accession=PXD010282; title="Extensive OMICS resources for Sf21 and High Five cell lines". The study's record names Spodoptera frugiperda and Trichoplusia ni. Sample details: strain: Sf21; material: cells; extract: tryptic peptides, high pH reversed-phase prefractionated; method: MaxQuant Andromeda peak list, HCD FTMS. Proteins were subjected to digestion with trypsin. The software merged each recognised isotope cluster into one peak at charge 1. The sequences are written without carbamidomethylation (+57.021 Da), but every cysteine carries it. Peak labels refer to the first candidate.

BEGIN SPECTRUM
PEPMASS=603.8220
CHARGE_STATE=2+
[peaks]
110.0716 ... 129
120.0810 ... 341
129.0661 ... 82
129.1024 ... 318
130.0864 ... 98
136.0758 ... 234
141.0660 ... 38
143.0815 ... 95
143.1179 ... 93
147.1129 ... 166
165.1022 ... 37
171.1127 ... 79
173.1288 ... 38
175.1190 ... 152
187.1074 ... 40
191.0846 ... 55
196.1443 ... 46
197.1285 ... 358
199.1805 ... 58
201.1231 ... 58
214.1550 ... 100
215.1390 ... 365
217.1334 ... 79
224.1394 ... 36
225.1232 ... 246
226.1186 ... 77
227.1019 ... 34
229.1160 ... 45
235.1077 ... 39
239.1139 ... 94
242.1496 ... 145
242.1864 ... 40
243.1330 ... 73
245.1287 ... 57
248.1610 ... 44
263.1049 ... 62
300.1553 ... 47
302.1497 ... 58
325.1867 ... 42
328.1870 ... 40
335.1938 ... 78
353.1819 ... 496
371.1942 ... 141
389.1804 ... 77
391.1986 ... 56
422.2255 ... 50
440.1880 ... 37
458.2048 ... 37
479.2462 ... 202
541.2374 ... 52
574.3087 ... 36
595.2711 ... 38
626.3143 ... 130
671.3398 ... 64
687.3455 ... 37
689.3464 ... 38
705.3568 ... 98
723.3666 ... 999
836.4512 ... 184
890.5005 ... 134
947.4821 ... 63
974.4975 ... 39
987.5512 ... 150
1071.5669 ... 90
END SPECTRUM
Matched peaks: [(147.11, "y1"), (248.16, "y2"), (335.19, "y3"), (422.23, "y4"), (479.25, "y5"), (626.31, "y6"), (723.37, "y7"), (836.45, "y8"), (243.13, "b2"), (371.19, "b3"), (129.10, "y1-H2O"), (130.09, "y1-NH3"), (705.36, "y7-H2O"), (947.48, "y9-NH3"), (225.12, "b2-H2O"), (353.18, "b3-H2O"), (215.14, "a2"), (214.16, "internal LQ-CO"), (217.13, "internal PF-CO"), (242.15, "internal LQ"), (245.13, "internal PF"), (302.15, "internal PFG"), (389.18, "internal PFGS"), (120.08, "Imm-F")]
Potential peptides:
* ELQLPFGSSTK: firm, 99%
Modifications: none
Formula: C54H87N13O18
Precursor error: +0.2 ppm
Explained intensity: 61%
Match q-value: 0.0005
Order not shown by the fragments: E1-L2